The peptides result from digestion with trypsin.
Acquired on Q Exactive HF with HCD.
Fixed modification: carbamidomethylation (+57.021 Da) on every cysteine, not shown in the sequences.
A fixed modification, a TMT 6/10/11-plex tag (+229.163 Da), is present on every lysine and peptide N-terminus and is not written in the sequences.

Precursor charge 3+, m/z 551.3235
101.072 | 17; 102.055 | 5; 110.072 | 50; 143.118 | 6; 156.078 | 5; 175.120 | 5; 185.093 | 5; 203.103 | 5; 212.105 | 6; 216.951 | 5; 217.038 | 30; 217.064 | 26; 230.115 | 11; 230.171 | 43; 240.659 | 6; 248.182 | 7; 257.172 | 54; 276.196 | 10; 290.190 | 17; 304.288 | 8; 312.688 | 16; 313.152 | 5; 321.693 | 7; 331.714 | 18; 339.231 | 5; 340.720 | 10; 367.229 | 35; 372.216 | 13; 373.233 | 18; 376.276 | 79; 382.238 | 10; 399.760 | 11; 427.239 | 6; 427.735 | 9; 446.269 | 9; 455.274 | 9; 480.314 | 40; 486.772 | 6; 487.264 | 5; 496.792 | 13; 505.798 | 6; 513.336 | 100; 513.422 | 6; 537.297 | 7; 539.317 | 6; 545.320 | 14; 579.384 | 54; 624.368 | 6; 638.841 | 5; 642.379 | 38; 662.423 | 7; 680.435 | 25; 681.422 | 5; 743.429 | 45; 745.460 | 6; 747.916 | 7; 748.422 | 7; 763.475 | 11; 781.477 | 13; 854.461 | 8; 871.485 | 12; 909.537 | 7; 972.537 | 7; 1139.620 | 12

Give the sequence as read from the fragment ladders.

The precursor sits at m/z 551.3235 with charge 3+, so the neutral mass is 1650.949 Da.

y-ion series, C-terminus onward, starting at 19.018 (water plus a proton):
y1 376.276: +357.258 = K(+229.16)
y2 513.336: +137.060 = H
y3 642.379: +129.043 = E
y4 743.429: +101.050 = T
y5 871.485: +128.056 = Q
y6 972.537: +101.052 = T
Difference between MH+ and the last y ion: 679.42 = a gap, not read here

b ions read from the N-terminal end; the starting point is a proton (1.007):
b1 367.229: +366.222 = H with the terminal +229.16
b2 480.314: +113.085 = L/I
b3 579.384: +99.070 = V
b4 680.435: +101.051 = T
b5 781.477: +101.042 = T
b6 909.537: +128.060 = Q
b8 1139.620: +230.083 = a mass that would fit E + T
The last b ion falls 494.33 short of MH+ minus water, which corresponds to a mass that would fit H + K(+229.16)

The peptide comes out as HLVTTQTEHK, calculated mass 1650.946 Da. Note that the steps do not separate L from I.

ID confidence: 0.99
Assignments: 513.336: y2, 376.276: y1, 579.384: b3, 257.172: y2++, 110.072: Imm-H, 743.429: y4, 230.171: cleaved tag, 480.314: b2, 642.379: y3, 367.229: b1, 680.435: b4, 331.714: b4-H2O++, 101.072: Imm-Q, 290.190: b3++, 312.688: y3-H2O++, 545.320: p-H2O+++, 496.792: b7-H2O++, 372.216: y4++, 781.477: b5, 1139.620: b8, 871.485: y5, 763.475: b5-H2O, 230.115: int TQ, 340.720: b4++, 382.238: b5-H2O++, 427.735: y5-NH3++, 446.269: b6-H2O++, 455.274: b6++, 854.461: y5-NH3, 537.297: y7++, 909.537: b6, 972.537: y6, 662.423: b4-H2O, 321.693: y3++, 505.798: b7++, 624.368: y3-H2O, 212.105: int TQ-H2O, 240.659: b2++, 486.772: y6++, 427.239: y5-H2O++, 203.103: int TT, 185.093: int TT-H2O, 339.231: a1, 102.055: Imm-E, 638.841: b9++